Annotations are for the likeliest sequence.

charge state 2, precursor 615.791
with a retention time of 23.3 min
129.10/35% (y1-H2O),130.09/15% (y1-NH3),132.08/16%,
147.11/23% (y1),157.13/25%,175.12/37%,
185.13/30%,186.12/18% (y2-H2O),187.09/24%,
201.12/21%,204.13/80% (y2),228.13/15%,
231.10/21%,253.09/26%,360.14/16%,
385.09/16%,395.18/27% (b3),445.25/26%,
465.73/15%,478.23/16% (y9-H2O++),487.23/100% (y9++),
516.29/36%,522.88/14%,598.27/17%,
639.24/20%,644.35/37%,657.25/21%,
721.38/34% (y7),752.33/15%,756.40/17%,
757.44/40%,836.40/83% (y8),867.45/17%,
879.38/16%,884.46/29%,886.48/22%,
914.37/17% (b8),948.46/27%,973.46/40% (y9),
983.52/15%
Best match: AWHDSSETIGK 0.99
PTMs: none | Elemental formula: C53H79N15O19 | Calculated monoisotopic mass: 1229.5677 Da | Matched intensity: 44% | Precursor neutral mass: 1229.567 Da | Order taken from the database: A1-W2, S5-T8

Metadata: Proteolytic enzyme: trypsin. Instrument = Q Exactive HF; fragmentation = HCD.